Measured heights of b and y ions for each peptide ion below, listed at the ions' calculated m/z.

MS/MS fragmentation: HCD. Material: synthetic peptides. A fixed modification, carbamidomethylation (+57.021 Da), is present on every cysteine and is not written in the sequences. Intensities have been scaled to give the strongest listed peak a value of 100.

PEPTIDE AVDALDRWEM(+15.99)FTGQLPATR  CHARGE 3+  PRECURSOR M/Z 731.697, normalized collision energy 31
171.113; 40 [b2+]
175.119; 9 [y1+]
222.632; 9 [y4++]
276.167; 3 [y2+]
279.174; 2 [y5++]
286.140; 36 [b3+]
347.204; 4 [y3+]
357.177; 18 [b4+]
371.198; 5 [b7++]
422.238; 1 [y8++]
444.257; 100 [y4+]
470.261; 5 [b5+]
495.772; 1 [y9++]
528.759; 4 [b9++]
557.341; 25 [y5+]
569.290; 1 [y10++]
585.288; 2 [b6+]
602.277; 13 [b10++]
633.811; 1 [y11++]
675.811; 2 [b11++]
685.399; 16 [y6+]
726.335; 9 [b12++]
726.851; 5 [y12++]
741.389; 7 [b7+]
742.421; 80 [y7+]
754.846; 3 [b13++]
804.901; 7 [y13++]
818.875; 2 [b14++]
843.468; 28 [y8+]
862.415; 22 [y14++]
875.417; 2 [b15++]
918.957; 18 [y15++]
927.468; 6 [b8+]
954.475; 16 [y16++]
990.537; 13 [y9+]
1011.989; 63 [y17++]
1056.511; 13 [b9+]
1137.572; 3 [y10+]
1203.546; 12 [b10+]
1350.615; 5 [b11+]
1451.662; 1 [b12+]
1452.694; 1 [y12+]
1508.684; 2 [b13+]
1636.742; 1 [b14+]

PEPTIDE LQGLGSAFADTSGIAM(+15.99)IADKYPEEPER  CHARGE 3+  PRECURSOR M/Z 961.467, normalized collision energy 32
175.119; 27 [y1+]
242.150; 68 [b2+]
299.171; 85 [b3+]
401.214; 36 [y3+]
530.257; 21 [y4+]
627.346; 7 [b7+]
756.352; 100 [y6+]
782.869; 11 [y13++]
867.922; 13 [y15++]
911.438; 13 [y16++]
919.416; 40 [y7+]
1019.475; 20 [y18++]
1047.510; 34 [y8+]
1054.994; 34 [y19++]
1128.528; 21 [y20++]
1162.537; 21 [y9+]
1164.047; 19 [y21++]
1207.563; 9 [y22++]
1233.575; 33 [y10+]
1236.073; 28 [y23++]
1292.615; 11 [y24++]
1321.126; 23 [y25++]
1346.659; 18 [y11+]

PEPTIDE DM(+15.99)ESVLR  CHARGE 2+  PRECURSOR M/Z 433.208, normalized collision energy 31
175.119; 30 [y1+]
263.070; 19 [b2+]
288.203; 15 [y2+]
375.694; 3 [y6++]
387.271; 15 [y3+]
392.112; 3 [b3+]
474.303; 61 [y4+]
603.346; 100 [y5+]

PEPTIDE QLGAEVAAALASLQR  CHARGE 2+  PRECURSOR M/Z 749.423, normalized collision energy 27
175.119; 6 [y1+]
242.150; 28 [b2+]
299.171; 9 [b3+]
303.178; 6 [y2+]
370.208; 12 [b4+]
416.262; 7 [y3+]
499.251; 17 [b5+]
503.294; 28 [y4+]
564.822; 1 [y11++]
574.331; 37 [y5+]
598.320; 15 [b6+]
669.357; 8 [b7+]
685.394; 1 [y14++]
687.415; 34 [y6+]
758.452; 48 [y7+]
811.431; 5 [b9+]
829.489; 61 [y8+]
900.526; 100 [y9+]
924.515; 4 [b10+]
995.552; 3 [b11+]
999.595; 40 [y10+]
1082.584; 1 [b12+]
1128.637; 22 [y11+]
1199.674; 6 [y12+]
1256.696; 43 [y13+]
1369.780; 2 [y14+]

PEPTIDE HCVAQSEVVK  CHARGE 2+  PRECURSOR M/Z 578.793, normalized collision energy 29
147.113; 63 [y1+]
246.181; 37 [y2+]
298.097; 89 [b2+]
345.250; 19 [y3+]
397.165; 18 [b3+]
456.206; 10 [b8++]
468.202; 8 [b4+]
510.263; 21 [y9++]
596.261; 15 [b5+]
689.383; 14 [y6+]
760.420; 40 [y7+]
812.336; 42 [b7+]
859.488; 100 [y8+]
911.404; 61 [b8+]
1010.472; 24 [b9+]
1019.519; 84 [y9+]

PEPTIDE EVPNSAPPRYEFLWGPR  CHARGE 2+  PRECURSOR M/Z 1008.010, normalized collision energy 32
175.119; 22 [y1+]
229.118; 6 [b2+]
272.172; 11 [y2+]
329.193; 16 [y3+]
515.273; 10 [y4+]
598.283; 8 [b6+]
628.357; 6 [y5+]
660.846; 3 [y10++]
709.372; 53 [y11++]
744.891; 28 [y12++]
775.425; 32 [y6+]
788.407; 13 [y13++]
893.955; 81 [y15++]
904.468; 9 [y7+]
943.489; 100 [y16++]
948.490; 4 [b9+]
1067.531; 14 [y8+]
1111.553; 3 [b10+]
1240.596; 16 [b11+]
1387.664; 7 [b12+]
1417.738; 9 [y11+]
1500.748; 9 [b13+]
1686.828; 8 [b14+]
1743.849; 9 [b15+]
1840.902; 4 [b16+]

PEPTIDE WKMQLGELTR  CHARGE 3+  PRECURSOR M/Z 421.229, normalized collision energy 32
158.094; 5 [b2++]
175.119; 32 [y1+]
195.129; 1 [y3++]
276.167; 25 [y2+]
315.182; 5 [b2+]
389.251; 50 [y3+]
446.222; 8 [b3+]
518.293; 32 [y4+]
538.300; 8 [y9++]
574.281; 5 [b4+]
575.315; 100 [y5+]
687.365; 1 [b5+]
688.399; 18 [y6+]
744.386; 1 [b6+]
816.457; 14 [y7+]
947.498; 9 [y8+]

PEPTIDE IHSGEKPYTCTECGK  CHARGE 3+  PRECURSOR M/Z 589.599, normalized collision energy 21
204.134; 1 [y2+]
251.150; 36 [b2+]
338.182; 4 [b3+]
364.165; 2 [y3+]
375.201; 1 [b7++]
456.732; 2 [b8++]
493.208; 1 [y4+]
507.256; 1 [b9++]
524.246; 1 [b5+]
558.228; 3 [y9++]
587.271; 1 [b10++]
594.255; 2 [y5+]
622.276; 1 [y10++]
652.341; 2 [b6+]
686.797; 1 [y11++]
702.317; 1 [b12++]
715.308; 10 [y12++]
754.286; 1 [y6+]
758.824; 100 [y13++]
782.332; 1 [b13++]
810.843; 1 [b14++]
827.353; 2 [y14++]
855.333; 1 [y7+]
1115.450; 2 [y9+]

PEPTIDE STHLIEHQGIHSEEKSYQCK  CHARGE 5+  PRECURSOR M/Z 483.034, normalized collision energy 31
147.113; 22 [y1+]
189.087; 48 [b2+]
299.636; 4 [y4++]
307.143; 55 [y2+]
326.146; 47 [b3+]
343.152; 14 [y5++]
386.841; 9 [y9+++]
407.200; 10 [y6++]
409.711; 16 [b7++]
418.551; 21 [b11+++]
432.528; 26 [y10+++]
435.202; 32 [y3+]
439.230; 50 [b4+]
447.562; 5 [b12+++]
470.222; 16 [y11+++]
471.721; 35 [y7++]
473.741; 16 [b8++]
489.230; 16 [y12+++]
490.576; 5 [b13+++]
502.251; 49 [b9++]
531.916; 11 [y13+++]
533.590; 9 [b14+++]
536.242; 15 [y8++]
558.793; 19 [b10++]
576.288; 7 [b15+++]
577.602; 56 [y14+++]
579.758; 100 [y9++]
598.265; 47 [y4+]
605.299; 9 [b16+++]
620.616; 23 [y15+++]
627.323; 7 [b11++]
648.288; 40 [y10++]
658.311; 29 [y16+++]
681.357; 22 [b6+]
685.297; 65 [y5+]
696.006; 16 [y17+++]
733.341; 30 [y12++]
797.370; 14 [y13++]
799.882; 9 [b14++]
813.392; 11 [y6+]
818.416; 5 [b7+]
942.435; 14 [y7+]
1003.496; 4 [b9+]
1158.510; 5 [y9+]

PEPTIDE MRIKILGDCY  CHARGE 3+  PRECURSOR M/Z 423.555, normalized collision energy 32
182.081; 100 [y1+]
288.149; 22 [b2+]
321.710; 24 [b5++]
378.252; 20 [b6++]
401.233; 13 [b3+]
406.762; 16 [b7++]
464.276; 70 [b8++]
529.328; 55 [b4+]
642.412; 44 [b5+]
755.496; 17 [b6+]
812.518; 20 [b7+]
927.544; 17 [b8+]

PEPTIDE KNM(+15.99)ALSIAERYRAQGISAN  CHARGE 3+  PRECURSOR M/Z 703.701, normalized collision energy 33
133.061; 100 [y1+]
204.098; 12 [y2+]
243.145; 11 [b2+]
291.130; 8 [y3+]
404.214; 3 [y4+]
565.803; 4 [b10++]
568.302; 17 [y10++]
661.334; 7 [b6+]
668.342; 10 [y12++]
724.884; 9 [y13++]
725.385; 14 [b12++]
768.400; 41 [y14++]
816.432; 19 [y8+]
824.933; 21 [b14++]
824.942; 21 [y15++]
860.460; 58 [y16++]
933.978; 19 [y17++]
974.498; 8 [b9+]
991.000; 54 [y18++]

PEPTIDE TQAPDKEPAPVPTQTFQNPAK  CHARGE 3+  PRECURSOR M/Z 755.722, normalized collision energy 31
147.113; 4 [y1+]
218.150; 2 [y2+]
230.114; 59 [b2+]
301.151; 25 [b3+]
315.203; 17 [y3+]
429.246; 10 [y4+]
434.214; 5 [b8++]
467.243; 1 [y8++]
469.733; 7 [b9++]
518.259; 22 [b10++]
557.304; 20 [y5+]
566.293; 73 [y10++]
567.793; 2 [b11++]
641.325; 2 [b6+]
664.354; 4 [y12++]
704.373; 17 [y6+]
770.368; 17 [b7+]
805.420; 29 [y7+]
867.421; 4 [b8+]
933.479; 18 [y8+]
934.481; 5 [y17++]
938.458; 42 [b9+]
983.007; 7 [y18++]
1018.526; 9 [y19++]
1034.526; 23 [y9+]
1035.510; 6 [b10+]
1131.579; 100 [y10+]
1134.579; 31 [b11+]
1230.648; 6 [y11+]
1327.700; 9 [y12+]
1495.790; 8 [y14+]

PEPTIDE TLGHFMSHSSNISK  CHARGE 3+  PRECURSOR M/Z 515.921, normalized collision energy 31
147.113; 19 [y1+]
215.139; 19 [b2+]
234.145; 18 [y2+]
386.701; 11 [y7++]
456.213; 5 [b8++]
461.272; 4 [y4+]
495.737; 4 [y9++]
499.729; 4 [b9++]
548.304; 5 [y5+]
569.271; 28 [y10++]
600.267; 23 [b11++]
635.336; 29 [y6+]
637.801; 18 [y11++]
666.312; 100 [y12++]
722.854; 11 [y13++]
772.395; 5 [y7+]
859.427; 15 [y8+]
990.467; 9 [y9+]
1137.536; 22 [y10+]

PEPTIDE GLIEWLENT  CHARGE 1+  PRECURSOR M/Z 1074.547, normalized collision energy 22
234.108; 2 [y2+]
284.197; 3 [b3+]
363.151; 3 [y3+]
413.239; 16 [b4+]
476.235; 6 [y4+]
599.319; 73 [b5+]
662.314; 33 [y5+]
712.403; 100 [b6+]
791.357; 16 [y6+]
841.445; 93 [b7+]
904.441; 5 [y7+]
955.488; 44 [b8+]